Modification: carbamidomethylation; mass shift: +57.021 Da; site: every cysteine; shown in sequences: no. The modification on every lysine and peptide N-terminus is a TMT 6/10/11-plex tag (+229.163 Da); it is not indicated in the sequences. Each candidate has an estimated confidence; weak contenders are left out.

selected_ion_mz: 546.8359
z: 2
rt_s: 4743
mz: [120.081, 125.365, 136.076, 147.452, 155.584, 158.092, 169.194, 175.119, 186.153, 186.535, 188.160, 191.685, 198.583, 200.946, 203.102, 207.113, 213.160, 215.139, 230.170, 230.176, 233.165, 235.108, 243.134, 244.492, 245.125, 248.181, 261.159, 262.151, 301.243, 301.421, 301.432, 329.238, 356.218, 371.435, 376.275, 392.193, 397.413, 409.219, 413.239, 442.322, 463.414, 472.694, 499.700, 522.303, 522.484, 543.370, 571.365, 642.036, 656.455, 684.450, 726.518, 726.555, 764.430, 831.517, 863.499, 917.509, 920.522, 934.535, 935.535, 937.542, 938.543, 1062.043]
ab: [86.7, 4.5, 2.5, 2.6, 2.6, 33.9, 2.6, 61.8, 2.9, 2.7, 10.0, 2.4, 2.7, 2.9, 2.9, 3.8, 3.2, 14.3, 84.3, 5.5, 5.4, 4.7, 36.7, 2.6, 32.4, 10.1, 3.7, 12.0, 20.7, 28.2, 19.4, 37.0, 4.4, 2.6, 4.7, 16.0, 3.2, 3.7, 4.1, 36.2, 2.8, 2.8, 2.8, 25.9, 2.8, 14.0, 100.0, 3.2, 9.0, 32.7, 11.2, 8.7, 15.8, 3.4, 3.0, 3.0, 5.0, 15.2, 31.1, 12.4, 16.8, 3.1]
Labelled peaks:
175.119,y1 +R
262.151,y2 +S
409.219,y3 +F
522.303,y4 +L
764.430,y6 +LE
329.238,b1 +V
442.322,b2 +L
571.365,b3 +E
684.450,b4 +L
831.517,b5 +F
158.092,y1-NH3
245.125,y2-NH3
392.193,y3-NH3
301.243,a1
543.370,a3
656.455,a4
207.113,FS-CO internal
215.139,LE-CO internal
233.165,LF-CO internal
235.108,FS internal
243.134,LE internal
261.159,LF internal
356.218,LEL internal
120.081,imm. F
230.170,tag ion
Best candidate: VLELFSR, 99%
PTMs: only the fixed ones
Formula: C48[13C]4H86N11[15N]O13
Theoretical neutral mass: 1091.6542 Da
Precursor error: +2.8 ppm
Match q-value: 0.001
Source protein: N-acetyltransferase domain-containing protein (Nat8f4, Q8CID2)
Position in protein: 17-23
Measured neutral mass: 1091.657 Da
Order not fixed by the main ion series: none

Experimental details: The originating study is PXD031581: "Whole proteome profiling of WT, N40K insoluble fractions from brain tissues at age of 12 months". The sample originates from Mus musculus. Recorded for this sample: run type: fraction series; material: hippocampus; time: 12 months of age; extract: RIPA-insoluble fraction (8 M urea, 2% SDS); tmt mix: wild type and N40K transgenic; fraction: 33. The digest was prepared with trypsin. The instrument in this experiment was Q Exactive HF; ions were fragmented by HCD.